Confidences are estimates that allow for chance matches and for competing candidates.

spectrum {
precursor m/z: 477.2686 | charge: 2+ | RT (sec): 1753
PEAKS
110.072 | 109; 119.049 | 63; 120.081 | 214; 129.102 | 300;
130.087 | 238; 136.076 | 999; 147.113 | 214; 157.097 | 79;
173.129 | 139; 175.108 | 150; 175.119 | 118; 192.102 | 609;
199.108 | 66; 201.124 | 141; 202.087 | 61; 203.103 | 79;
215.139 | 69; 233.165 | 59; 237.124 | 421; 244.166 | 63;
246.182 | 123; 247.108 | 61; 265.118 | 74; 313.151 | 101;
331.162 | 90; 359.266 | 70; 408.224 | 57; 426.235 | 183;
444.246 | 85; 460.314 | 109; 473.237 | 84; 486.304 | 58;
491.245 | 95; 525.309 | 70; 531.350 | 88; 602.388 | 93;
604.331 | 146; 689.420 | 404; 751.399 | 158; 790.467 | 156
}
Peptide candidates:
1. YTSAATLVK, 99%
Mods: none
Share of listed intensity explained: 54%
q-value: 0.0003
Neutral mass: 952.523 Da
Peaks accounted for: 129.10 y1-H2O+; 130.09 y1-NH3+; 136.08 imm. Y; 147.11 y1+; 215.14 internal-TL; 237.12 a2+; 246.18 y2+; 247.11 b2-H2O+; 265.12 b2+; 331.16 internal-TSAA; 359.27 y3+; 460.31 y4+; 531.35 y5+; 602.39 y6+; 689.42 y7+; 790.47 y8+

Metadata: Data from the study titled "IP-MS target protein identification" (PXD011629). Monoclonal antibodies were used to immunoprecipitate their target proteins from cell culture extracts, maize or zebrafish tissue lysates. The specific bands, identified by comparison with a negative antibody control on SDS-PAGE and Western blot, were excised and analysed by LC-MS/MS to identify the antigen. Antibody cross-linked to CNBr-activated Sepharose 4B, pull-down from membrane or nuclear extracts; target band excised from Coomassie-stained SDS-PAGE, in-gel digested; LC-MS/MS on Q Exactive or LTQ Orbitrap Velos. The sample: material: SDS-PAGE gel band of immunoprecipitate; treatment: immunoprecipitation with monoclonal antibody; extract: antibody pull-down, in-gel digest. Enzyme: trypsin. Precursor fragmentation: HCD.